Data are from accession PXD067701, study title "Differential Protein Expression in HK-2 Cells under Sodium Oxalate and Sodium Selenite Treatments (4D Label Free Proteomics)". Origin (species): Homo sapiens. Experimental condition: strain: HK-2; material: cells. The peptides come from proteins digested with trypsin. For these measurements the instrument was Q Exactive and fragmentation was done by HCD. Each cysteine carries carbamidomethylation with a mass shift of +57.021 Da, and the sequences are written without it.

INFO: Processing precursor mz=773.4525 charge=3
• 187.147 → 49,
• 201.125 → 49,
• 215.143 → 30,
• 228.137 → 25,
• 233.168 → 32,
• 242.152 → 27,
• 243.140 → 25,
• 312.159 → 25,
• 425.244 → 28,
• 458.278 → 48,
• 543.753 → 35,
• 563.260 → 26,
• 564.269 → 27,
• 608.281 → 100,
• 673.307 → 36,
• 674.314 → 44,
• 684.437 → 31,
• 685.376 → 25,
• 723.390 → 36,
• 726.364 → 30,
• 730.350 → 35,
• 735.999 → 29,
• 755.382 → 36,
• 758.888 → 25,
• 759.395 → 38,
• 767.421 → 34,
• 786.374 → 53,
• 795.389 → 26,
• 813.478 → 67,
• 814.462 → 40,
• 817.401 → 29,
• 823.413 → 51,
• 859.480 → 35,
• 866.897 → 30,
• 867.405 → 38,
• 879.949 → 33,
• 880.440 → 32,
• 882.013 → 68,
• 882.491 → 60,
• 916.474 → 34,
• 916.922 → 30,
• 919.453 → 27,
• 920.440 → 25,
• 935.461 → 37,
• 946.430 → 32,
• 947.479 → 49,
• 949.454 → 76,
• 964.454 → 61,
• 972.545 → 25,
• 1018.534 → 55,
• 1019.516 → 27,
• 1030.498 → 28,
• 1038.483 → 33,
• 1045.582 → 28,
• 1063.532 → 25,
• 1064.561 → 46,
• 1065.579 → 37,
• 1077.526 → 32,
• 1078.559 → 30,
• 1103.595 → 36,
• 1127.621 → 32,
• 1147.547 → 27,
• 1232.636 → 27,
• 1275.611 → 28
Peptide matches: {"EVTLIHSQVALADKELLPSVR": 0.90}
Precursor error: +15.1 ppm | Intensity explained: 14% | Cleavages seen: 5 of 20 | Species: Homo sapiens | Observed mass: 2317.336 Da
Identified fragments: 201.125 (a2); 312.159 (b3-H2O); 425.244 (b4-H2O); 458.278 (y4); 684.437 (y6); 767.421 (precursor-H2O 3+); 813.478 (y7); 1045.582 (y19 2+); 1127.621 (y10)